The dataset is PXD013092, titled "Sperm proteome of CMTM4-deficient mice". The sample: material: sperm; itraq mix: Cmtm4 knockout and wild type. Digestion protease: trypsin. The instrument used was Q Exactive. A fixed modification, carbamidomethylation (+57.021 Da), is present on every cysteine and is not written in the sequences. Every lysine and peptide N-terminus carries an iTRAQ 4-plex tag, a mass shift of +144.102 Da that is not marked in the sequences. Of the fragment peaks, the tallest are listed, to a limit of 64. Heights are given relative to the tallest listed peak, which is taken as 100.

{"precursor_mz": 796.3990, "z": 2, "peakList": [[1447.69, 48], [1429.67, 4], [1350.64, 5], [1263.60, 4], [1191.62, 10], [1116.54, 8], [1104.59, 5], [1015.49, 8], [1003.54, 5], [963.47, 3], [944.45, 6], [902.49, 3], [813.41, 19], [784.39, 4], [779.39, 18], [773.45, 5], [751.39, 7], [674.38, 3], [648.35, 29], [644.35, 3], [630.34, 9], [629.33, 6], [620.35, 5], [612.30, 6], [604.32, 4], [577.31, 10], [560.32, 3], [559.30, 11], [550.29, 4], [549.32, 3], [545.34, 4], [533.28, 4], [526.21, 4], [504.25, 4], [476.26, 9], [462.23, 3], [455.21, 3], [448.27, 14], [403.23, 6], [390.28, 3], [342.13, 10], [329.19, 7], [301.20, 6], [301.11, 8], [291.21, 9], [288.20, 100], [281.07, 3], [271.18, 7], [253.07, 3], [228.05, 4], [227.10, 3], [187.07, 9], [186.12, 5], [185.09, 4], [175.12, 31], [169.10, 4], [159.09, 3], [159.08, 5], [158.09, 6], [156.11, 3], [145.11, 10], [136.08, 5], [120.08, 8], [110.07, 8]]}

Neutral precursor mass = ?
Using (m/z − 1.00728) × 2, the mass is 1590.783 Da.

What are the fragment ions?
mz,ion
120.08,immonium F
145.11,tag ion
158.09,y(1)-NH3
175.12,y(1)
185.09,internal PS
227.10,internal PE
271.18,y(2)-NH3
288.20,y(2)
301.20,a(2)
329.19,b(2)
342.13,internal PED
403.23,y(3)
448.27,a(3)
455.21,internal PEDL
476.26,b(3)
526.21,internal PSPED
559.30,b(4)-H2O
577.31,b(4)
612.30,y(5)-NH3
620.35,a(5)
629.33,y(5)
630.34,b(5)-H2O
648.35,b(5)
751.39,a(6)
779.39,b(6)
813.41,y(7)
944.45,y(8)
963.47,b(8)
1015.49,y(9)
1116.54,y(10)
1263.60,y(11)
1350.64,y(12)

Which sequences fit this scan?
PSFTAMPSPEDLR
Posterior probability: 0.99
Other contenders: none close